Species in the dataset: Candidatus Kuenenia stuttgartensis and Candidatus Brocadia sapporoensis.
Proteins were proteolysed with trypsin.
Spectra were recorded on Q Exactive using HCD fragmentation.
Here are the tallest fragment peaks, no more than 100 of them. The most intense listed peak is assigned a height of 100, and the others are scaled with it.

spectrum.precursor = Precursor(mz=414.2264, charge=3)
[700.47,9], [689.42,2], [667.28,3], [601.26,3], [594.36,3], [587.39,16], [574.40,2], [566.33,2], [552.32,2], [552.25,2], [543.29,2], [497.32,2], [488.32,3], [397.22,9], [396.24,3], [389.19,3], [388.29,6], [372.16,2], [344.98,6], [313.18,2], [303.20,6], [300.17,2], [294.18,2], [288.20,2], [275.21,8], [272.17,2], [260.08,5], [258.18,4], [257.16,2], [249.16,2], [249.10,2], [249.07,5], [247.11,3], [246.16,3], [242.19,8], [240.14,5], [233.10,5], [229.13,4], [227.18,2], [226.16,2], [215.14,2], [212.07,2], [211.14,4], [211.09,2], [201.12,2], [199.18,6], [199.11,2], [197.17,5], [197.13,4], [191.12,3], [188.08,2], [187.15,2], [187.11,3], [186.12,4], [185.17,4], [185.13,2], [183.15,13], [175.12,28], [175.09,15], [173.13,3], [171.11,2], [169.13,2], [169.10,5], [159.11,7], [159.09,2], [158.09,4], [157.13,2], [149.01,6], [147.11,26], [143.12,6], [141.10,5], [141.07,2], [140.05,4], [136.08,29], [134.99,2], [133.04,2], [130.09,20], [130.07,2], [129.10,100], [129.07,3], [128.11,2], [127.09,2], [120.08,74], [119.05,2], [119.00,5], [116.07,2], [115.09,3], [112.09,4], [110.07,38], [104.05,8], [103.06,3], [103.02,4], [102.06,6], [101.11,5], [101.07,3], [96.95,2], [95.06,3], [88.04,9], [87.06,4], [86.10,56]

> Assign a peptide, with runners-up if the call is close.
KMEYDSVIKK - almost certain

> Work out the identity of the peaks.
129.10 = y1-H2O | 86.10 = Imm-L/I | 136.08 = Imm-Y | 147.11 = y1 | 130.09 = y1-NH3 | 88.04 = Imm-D | 275.21 = y2 | 104.05 = Imm-M | 388.29 = y3 | 102.06 = Imm-E | 101.11 = a1 | 258.18 = y2-NH3 | 667.28 = b5 | 389.19 = b3 | 372.16 = b3-NH3 | 552.25 = b4 | 574.40 = y5 | 689.42 = y6